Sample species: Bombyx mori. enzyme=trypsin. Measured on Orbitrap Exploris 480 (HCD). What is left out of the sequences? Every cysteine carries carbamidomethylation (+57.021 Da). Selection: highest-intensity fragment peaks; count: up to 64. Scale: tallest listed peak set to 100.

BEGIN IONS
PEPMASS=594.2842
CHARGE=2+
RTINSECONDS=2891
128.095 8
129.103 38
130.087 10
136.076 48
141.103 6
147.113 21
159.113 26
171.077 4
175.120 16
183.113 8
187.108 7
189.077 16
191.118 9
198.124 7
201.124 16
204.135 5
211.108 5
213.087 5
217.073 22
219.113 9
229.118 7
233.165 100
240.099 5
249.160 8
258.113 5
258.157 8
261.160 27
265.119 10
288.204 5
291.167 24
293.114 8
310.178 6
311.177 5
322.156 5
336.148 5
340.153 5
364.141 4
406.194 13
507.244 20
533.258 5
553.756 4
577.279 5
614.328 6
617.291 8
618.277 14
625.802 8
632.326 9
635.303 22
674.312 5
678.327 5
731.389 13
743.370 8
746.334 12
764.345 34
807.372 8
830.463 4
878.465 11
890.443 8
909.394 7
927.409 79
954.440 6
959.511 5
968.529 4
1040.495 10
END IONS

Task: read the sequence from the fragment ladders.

The precursor ion (m/z 594.2842, charge 2+) has a neutral mass of 1186.554 Da.

Reading the y ions from the C-terminus, with water plus a proton (19.018) as the start:
y1 147.113: +128.095 = K
y3 291.167: +144.054 = a gap that fits G + S (order open)
y4 406.194: +115.027 = D
y5 507.244: +101.050 = T
y6 635.303: +128.059 = Q
y7 764.345: +129.042 = E
y8 927.409: +163.064 = Y
y9 1040.495: +113.086 = L/I
What is left from the last y ion to MH+: 147.07 = F

Result: FLYEQTD<gap 144.054>K, incomplete where a mass is shown. Leu and Ile weigh the same, so both are written L.

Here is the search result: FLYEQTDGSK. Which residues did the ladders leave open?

144.054 Da is GS, whose residues add up to 144.053.
Calculated mass 1186.551 Da; observed 1186.554 Da.

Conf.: almost certain
Assignments: 147.113: y1 | 291.167: y3 | 406.194: y4 | 507.244: y5 | 635.303: y6 | 764.345: y7 | 927.409: y8 | 1040.495: y9 | 261.160: b2 | 129.103: y1-H2O | 130.087: y1-NH3 | 617.291: y6-H2O | 618.277: y6-NH3 | 746.334: y7-H2O | 909.394: y8-H2O | 233.165: a2 | 265.119: internal YE-CO | 293.114: internal YE | 136.076: imm. Y